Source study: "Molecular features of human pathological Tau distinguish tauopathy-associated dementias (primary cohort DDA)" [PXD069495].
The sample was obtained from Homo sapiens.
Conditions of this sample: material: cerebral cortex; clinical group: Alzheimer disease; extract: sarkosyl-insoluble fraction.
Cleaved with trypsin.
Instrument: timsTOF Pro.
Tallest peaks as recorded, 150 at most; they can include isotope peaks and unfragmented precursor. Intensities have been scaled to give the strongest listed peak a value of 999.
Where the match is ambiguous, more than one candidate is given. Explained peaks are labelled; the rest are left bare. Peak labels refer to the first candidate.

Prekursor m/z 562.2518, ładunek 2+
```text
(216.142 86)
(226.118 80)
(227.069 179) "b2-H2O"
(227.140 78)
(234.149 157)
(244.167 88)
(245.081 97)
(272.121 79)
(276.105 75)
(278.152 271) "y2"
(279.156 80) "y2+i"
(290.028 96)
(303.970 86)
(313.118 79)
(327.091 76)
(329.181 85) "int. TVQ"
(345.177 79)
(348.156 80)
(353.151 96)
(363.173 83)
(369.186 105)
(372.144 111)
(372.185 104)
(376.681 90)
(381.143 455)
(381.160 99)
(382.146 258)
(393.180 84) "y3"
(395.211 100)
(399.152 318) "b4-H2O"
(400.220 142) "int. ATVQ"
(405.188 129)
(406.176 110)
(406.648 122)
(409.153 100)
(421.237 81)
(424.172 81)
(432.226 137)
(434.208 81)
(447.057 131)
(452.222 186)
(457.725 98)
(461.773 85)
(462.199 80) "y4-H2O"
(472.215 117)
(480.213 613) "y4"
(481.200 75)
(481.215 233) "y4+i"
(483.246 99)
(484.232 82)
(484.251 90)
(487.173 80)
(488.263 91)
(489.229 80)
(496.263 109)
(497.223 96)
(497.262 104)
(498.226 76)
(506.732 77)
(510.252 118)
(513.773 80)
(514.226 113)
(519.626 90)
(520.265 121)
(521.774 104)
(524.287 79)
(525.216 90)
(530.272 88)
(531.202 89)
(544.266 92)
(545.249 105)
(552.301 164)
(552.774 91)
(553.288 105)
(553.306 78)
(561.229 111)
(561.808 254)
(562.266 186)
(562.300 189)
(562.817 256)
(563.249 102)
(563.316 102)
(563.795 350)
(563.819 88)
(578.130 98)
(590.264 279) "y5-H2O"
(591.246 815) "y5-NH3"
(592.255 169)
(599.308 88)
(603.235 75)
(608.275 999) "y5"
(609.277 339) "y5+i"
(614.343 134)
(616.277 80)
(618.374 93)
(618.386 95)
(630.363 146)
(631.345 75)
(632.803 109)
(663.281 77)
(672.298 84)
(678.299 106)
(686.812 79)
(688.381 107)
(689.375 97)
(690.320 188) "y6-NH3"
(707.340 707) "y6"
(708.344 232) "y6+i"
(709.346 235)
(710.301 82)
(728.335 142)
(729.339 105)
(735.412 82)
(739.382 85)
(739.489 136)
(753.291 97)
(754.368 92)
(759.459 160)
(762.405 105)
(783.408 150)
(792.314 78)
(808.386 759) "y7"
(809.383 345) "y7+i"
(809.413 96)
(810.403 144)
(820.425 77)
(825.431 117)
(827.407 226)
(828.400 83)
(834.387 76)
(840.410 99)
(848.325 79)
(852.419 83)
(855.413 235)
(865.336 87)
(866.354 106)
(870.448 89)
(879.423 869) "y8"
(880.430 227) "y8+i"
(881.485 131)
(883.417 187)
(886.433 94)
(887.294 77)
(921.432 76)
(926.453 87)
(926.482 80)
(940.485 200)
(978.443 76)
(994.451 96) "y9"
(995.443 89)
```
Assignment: EDATVQSDMK
Assignment confidence: confident
PTMs: none
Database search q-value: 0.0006
Protein match: Heat shock-related 70 kDa protein 2 (HSPA2, P54652)
Peptide ends: one end was not made by the enzyme
Order taken from the database: M9-K10